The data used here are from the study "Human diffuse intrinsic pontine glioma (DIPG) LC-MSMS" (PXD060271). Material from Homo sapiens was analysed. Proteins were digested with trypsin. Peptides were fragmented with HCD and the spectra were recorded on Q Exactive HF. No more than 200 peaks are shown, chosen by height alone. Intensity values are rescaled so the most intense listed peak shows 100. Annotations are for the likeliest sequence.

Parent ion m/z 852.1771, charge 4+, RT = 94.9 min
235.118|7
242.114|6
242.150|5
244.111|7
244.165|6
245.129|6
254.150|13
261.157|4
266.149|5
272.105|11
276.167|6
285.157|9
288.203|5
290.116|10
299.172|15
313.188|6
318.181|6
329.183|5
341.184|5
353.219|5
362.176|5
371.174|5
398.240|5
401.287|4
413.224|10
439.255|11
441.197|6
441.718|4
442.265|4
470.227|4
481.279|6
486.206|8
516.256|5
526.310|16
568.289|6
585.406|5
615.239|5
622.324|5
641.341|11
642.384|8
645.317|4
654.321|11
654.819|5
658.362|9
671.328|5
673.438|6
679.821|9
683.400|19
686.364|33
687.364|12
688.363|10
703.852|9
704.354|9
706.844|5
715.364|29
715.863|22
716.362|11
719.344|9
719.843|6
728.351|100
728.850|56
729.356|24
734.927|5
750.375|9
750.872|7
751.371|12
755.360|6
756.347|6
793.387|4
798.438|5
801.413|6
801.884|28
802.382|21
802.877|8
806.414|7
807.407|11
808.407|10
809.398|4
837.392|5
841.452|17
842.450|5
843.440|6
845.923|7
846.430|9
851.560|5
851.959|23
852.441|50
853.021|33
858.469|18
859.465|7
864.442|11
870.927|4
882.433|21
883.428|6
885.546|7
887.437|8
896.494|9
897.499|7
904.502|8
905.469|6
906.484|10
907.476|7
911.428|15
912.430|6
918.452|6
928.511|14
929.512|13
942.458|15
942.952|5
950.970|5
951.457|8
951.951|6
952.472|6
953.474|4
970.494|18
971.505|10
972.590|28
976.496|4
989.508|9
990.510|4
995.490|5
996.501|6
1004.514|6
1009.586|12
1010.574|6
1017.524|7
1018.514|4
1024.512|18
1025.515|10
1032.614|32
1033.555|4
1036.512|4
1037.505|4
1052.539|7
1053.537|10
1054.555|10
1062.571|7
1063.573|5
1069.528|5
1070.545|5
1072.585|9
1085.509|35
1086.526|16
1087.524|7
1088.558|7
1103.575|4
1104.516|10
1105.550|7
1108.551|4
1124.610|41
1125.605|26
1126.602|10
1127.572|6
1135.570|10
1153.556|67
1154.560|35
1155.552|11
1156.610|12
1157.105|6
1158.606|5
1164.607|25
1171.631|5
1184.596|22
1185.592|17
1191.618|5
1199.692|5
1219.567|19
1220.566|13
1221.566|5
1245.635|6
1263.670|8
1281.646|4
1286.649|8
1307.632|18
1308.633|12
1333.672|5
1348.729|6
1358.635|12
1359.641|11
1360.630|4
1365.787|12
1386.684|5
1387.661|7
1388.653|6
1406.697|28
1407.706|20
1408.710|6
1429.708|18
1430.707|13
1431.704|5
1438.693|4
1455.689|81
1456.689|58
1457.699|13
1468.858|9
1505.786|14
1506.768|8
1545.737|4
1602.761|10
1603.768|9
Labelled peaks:
276.167 y2
413.224 y3
526.310 y4
641.341 y5
841.452 y7
970.494 y8
1184.596 y10
1358.635 y11
679.821 y11^2+
1455.689 y12
728.351 y12^2+
1602.761 y13
801.884 y13^2+
950.970 y16^2+
290.116 b3
911.428 b8
1024.512 b9
1153.556 b10
1307.632 b12
654.321 b12^2+
1406.697 b13
703.852 b13^2+
845.923 b16^2+
719.344 y12-18^2+
942.458 y16-17^2+
1069.528 y19-18^2+
272.105 b3-18
645.317 b12-18^2+
245.129 internal-FP
254.150 internal-PGV
285.157 internal-VQG
299.172 internal-QGL
318.181 internal-GLF
353.219 internal-PGVV
371.174 internal-PC[Propionamide]V
398.240 internal-VQGL
481.279 internal-PGVVQ
654.819 b12^2+ iso1
704.354 b13^2+ iso1
719.843 y12-18^2+ iso1
728.850 y12^2+ iso1
729.356 y12^2+ iso2
802.382 y13^2+ iso1
802.877 y13^2+ iso2
842.450 y7 iso1
846.430 b16^2+ iso1
912.430 b8 iso1
942.952 y16-17^2+ iso1
971.505 y8 iso1
1025.515 b9 iso1
1154.560 b10 iso1
1185.592 y10 iso1
1308.633 b12 iso1
1359.641 y11 iso1
1407.706 b13 iso1
1408.710 b13 iso2
1456.689 y12 iso1
1457.699 y12 iso2
1603.768 y13 iso1
Ranking:
* TGMLEELHLEPGVVQGLFPC[Propionamide]VDELSDIHTR, probability 0.99
Modified residues: propionamide on C20
Molecular formula: C149H237N39O48S2
Precursor error: +1.4 ppm
Intensity explained: 43%
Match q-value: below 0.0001
From protein: Rho guanine nucleotide exchange factor 2 (ARHGEF2, Q92974)
Residues: 263-292
Species: Homo sapiens
Precursor neutral mass: 3404.679 Da